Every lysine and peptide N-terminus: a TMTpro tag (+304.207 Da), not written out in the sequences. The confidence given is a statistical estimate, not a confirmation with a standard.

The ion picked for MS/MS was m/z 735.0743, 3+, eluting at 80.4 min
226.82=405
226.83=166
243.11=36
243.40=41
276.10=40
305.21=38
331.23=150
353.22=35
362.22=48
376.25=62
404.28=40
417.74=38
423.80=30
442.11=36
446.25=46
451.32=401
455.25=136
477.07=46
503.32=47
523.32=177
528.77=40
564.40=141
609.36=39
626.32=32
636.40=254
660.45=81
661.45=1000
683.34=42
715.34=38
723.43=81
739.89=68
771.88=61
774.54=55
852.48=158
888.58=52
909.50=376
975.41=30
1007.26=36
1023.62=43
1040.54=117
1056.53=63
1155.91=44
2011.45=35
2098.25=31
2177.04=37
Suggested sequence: AFISEGM(ox)MQNLPLK (0.85); or AFISEGMM(ox)QNLPLK (0.10)
Calculated mass: 2202.2038 Da
Error: -1.2 ppm
Bond coverage: 12 of 13
From protein: Histidine--tRNA ligase (hisS, P60913)
Protein positions: 91-104
Protein's organism: Bdellovibrio bacteriovorus
Residues the ladder does not order: M8-Q9
Peak labels for the leading candidate: 243.11 int QN | 305.21 whole tag | 331.23 y3++ | 376.25 b1 | 451.32 y1 | 523.32 b2 | 564.40 y2 | 636.40 b3 | 661.45 y3 | 723.43 b4 | 774.54 y4 | 852.48 b5 | 888.58 y5 | 909.50 b6 | 1056.53 b7

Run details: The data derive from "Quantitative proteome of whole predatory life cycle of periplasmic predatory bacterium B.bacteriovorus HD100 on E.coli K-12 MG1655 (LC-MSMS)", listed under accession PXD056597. The sample was prepared from Bdellovibrio bacteriovorus HD100. Conditions of this sample: strain: HD100 and K-12 MG1655; material: cell pellet; genotype: wild type; medium: Ca/HEPES buffer. Protease used: trypsin. For these measurements the instrument was Orbitrap Fusion Lumos.